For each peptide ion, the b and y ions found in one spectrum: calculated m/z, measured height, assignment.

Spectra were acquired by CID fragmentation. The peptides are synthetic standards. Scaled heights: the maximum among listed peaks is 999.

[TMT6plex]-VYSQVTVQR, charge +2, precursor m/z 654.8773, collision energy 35
252.150 [30] = y4++;
301.685 [270] = y5++;
303.178 [50] = y2+;
329.239 [440] = b1+;
402.246 [50] = y3+;
492.302 [260] = b2+;
503.294 [130] = y4+;
579.334 [150] = b3+;
602.362 [140] = y5+;
707.393 [440] = b4+;
730.421 [110] = y6+;
806.461 [390] = b5+;
817.453 [380] = y7+;
907.509 [360] = b6+;
980.516 [999] = y8+;
1006.577 [160] = b7+;
1134.636 [220] = b8+

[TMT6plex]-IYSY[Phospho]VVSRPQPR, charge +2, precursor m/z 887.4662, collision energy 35
272.172 [100] = y2+;
343.254 [549] = b1+;
400.230 [40] = y3+;
469.780 [40] = y8++;
497.283 [999] = y4+;
506.318 [569] = b2+;
591.295 [20] = y9++;
593.350 [280] = b3+;
634.811 [110] = y10++;
639.328 [90] = b8++;
653.384 [210] = y5+;
687.855 [110] = b9++;
716.343 [330] = y11++;
740.416 [470] = y6+;
751.884 [260] = b10++;
800.410 [390] = b11++;
836.379 [220] = b4+;
935.448 [400] = b5+;
938.553 [290] = y8+;
1034.516 [500] = b6+;
1121.548 [120] = b7+;
1181.583 [260] = y9+;
1268.615 [470] = y10+;
1277.649 [719] = b8+;
1374.702 [30] = b9+;
1431.678 [839] = y11+;
1502.761 [270] = b10+;
1599.813 [110] = b11+

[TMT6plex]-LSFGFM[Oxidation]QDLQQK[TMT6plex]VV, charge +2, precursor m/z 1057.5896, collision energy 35
343.254 [91] = b1+;
430.286 [143] = b2+;
529.824 [26] = y7++;
574.413 [143] = y3+;
577.355 [156] = b3+;
634.376 [156] = b4+;
667.371 [13] = y9++;
702.471 [182] = y4+;
769.416 [52] = y11++;
781.445 [246] = b5+;
830.530 [143] = y5+;
842.950 [52] = y12++;
886.466 [26] = y13++;
928.480 [78] = b6+;
943.614 [856] = y6+;
949.516 [779] = b12++;
999.050 [999] = b13++;
1058.641 [26] = y7+;
1171.566 [363] = b8+;
1186.699 [182] = y8+;
1284.650 [52] = b9+;
1333.735 [91] = y9+;
1412.708 [78] = b10+;
1480.803 [39] = y10+;
1537.825 [117] = y11+;
1540.767 [65] = b11+;
1684.893 [65] = y12+;
1771.925 [117] = y13+

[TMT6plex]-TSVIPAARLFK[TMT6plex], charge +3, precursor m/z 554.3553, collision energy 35
331.218 [125] = b1+;
376.276 [406] = y1+;
396.768 [62] = y4++;
418.250 [125] = b2+;
432.287 [62] = y5++;
467.805 [62] = y6++;
513.319 [250] = b8++;
516.332 [343] = y7++;
517.318 [562] = b3+;
523.344 [624] = y2+;
569.861 [125] = b9++;
572.874 [187] = y8++;
622.408 [62] = y9++;
630.402 [999] = b4+;
636.428 [531] = y3+;
643.395 [187] = b10++;
665.924 [718] = y10++;
798.492 [94] = b6+;
869.529 [62] = b7+;
1031.656 [156] = y7+

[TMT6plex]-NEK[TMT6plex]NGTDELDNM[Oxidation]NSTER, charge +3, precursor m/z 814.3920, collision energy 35
473.256 [91] = b2+;
551.816 [45] = b6++;
609.330 [726] = b7++;
673.851 [136] = b8++;
730.393 [136] = b9++;
787.907 [999] = b10++;
844.928 [91] = b11++;
867.362 [182] = y7+;
918.446 [45] = b12++;
1102.626 [91] = b6+;
1134.029 [136] = b16++;
1224.516 [91] = y10+

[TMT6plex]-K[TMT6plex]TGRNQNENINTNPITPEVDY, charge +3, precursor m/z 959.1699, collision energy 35
622.272 [220] = y5+;
693.896 [20] = b8++;
723.320 [90] = y6+;
750.918 [40] = b9++;
807.460 [40] = b10++;
864.481 [30] = b11++;
915.005 [80] = b12++;
933.456 [100] = y8+;
972.027 [280] = b13++;
1020.553 [40] = b14++;
1047.499 [10] = y9+;
1077.095 [490] = b15++;
1127.619 [999] = b16++;
1240.667 [50] = b18++;
1290.201 [20] = b19++

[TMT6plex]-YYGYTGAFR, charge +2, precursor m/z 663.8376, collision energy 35
322.187 [30] = y2+;
393.224 [370] = y3+;
450.246 [70] = y4+;
551.294 [450] = y5+;
556.297 [200] = b2+;
613.318 [220] = b3+;
714.357 [70] = y6+;
771.378 [420] = y7+;
776.382 [230] = b4+;
877.429 [180] = b5+;
934.442 [999] = y8+;
1005.488 [549] = b7+;
1152.556 [270] = b8+

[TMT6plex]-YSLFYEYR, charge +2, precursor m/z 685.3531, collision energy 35
338.182 [679] = y2+;
389.182 [10] = y5++;
393.234 [80] = b1+;
467.225 [10] = y3+;
480.266 [80] = b2+;
593.350 [140] = b3+;
630.288 [50] = y4+;
740.418 [290] = b4+;
777.357 [70] = y5+;
890.441 [50] = y6+;
903.481 [200] = b5+;
977.473 [170] = y7+;
1032.524 [999] = b6+;
1195.587 [90] = b7+

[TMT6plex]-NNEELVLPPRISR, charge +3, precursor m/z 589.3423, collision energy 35
175.119 [70] = y1+;
262.151 [18] = y2+;
266.172 [18] = y4++;
314.698 [35] = y5++;
344.213 [70] = b1+;
363.224 [298] = y6++;
375.235 [70] = y3+;
419.767 [193] = y7++;
458.256 [158] = b2+;
469.301 [158] = y8++;
525.843 [999] = y9++;
531.336 [53] = y4+;
628.389 [88] = y5+;
654.885 [53] = y11++;
696.396 [123] = b10++;
711.907 [88] = y12++;
716.341 [631] = b4+;
725.442 [491] = y6+;
796.454 [614] = b12++;
829.425 [491] = b5+;
838.526 [88] = y7+;
928.494 [421] = b6+;
937.594 [35] = y8+;
1041.578 [140] = b7+

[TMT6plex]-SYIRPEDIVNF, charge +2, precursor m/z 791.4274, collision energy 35
280.129 [20] = y2+;
317.202 [20] = b1+;
379.198 [10] = y3+;
480.266 [40] = b2+;
488.277 [110] = b6++;
545.790 [729] = b7++;
593.350 [60] = b3+;
602.332 [160] = b8++;
651.866 [200] = b9++;
708.888 [999] = b10++;
749.451 [70] = b4+;
833.404 [30] = y7+;
975.546 [20] = b6+;
989.505 [30] = y8+;
1090.573 [70] = b7+;
1102.589 [30] = y9+;
1203.657 [50] = b8+;
1265.652 [30] = y10+;
1302.725 [100] = b9+;
1416.768 [10] = b10+

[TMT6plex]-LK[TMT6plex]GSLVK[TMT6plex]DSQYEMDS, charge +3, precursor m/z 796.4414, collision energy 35
422.786 [64] = b4++;
479.328 [64] = b5++;
528.863 [64] = b6++;
644.223 [32] = y5+;
700.512 [32] = b2+;
707.492 [193] = b7++;
765.005 [999] = b8++;
808.521 [64] = b9++;
859.314 [129] = y7+;
872.550 [354] = b10++;
954.082 [193] = b11++;
1018.603 [483] = b12++;
1023.035 [64] = y14++;
1084.124 [97] = b13++